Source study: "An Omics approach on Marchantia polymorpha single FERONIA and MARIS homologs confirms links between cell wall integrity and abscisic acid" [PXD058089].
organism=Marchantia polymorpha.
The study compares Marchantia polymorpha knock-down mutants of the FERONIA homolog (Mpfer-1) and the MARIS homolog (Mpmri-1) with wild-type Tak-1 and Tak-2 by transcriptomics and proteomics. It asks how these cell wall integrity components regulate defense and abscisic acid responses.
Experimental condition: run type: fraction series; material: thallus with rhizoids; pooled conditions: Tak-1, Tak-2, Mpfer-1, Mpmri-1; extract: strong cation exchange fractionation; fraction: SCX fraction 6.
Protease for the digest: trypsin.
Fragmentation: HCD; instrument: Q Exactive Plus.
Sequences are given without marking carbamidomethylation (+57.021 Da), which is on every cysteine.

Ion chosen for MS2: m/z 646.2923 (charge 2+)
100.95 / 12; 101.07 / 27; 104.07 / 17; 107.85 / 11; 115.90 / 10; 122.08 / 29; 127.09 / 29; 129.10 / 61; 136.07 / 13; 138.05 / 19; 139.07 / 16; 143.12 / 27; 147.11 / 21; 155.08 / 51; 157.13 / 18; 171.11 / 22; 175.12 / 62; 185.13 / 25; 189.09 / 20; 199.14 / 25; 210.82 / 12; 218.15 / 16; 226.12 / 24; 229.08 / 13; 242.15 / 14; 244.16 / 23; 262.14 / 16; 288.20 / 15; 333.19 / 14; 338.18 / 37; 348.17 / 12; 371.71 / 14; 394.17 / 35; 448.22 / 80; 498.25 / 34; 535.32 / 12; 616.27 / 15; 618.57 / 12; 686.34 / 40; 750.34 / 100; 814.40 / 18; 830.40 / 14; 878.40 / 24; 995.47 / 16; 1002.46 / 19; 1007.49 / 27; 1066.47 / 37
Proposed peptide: GPAGMQPTTM(ox)ER, 0.90
Elemental formula: C51H86N16O19S2
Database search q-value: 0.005
Measured neutral mass: 1290.570 Da
Residues the ladder does not order: G1-P2, G4-M5, P7-E11
Peak assignments: 175.12 y1 +R; 750.34 y6; 878.40 y7 +Q; 1066.47 y9 +GM; 155.08 b2 +GP; 226.12 b3 +A; 686.34 y6-CH4SO; 814.40 y7-CH4SO; 1002.46 y9-CH4SO; 127.09 a2; 101.07 Imm-Q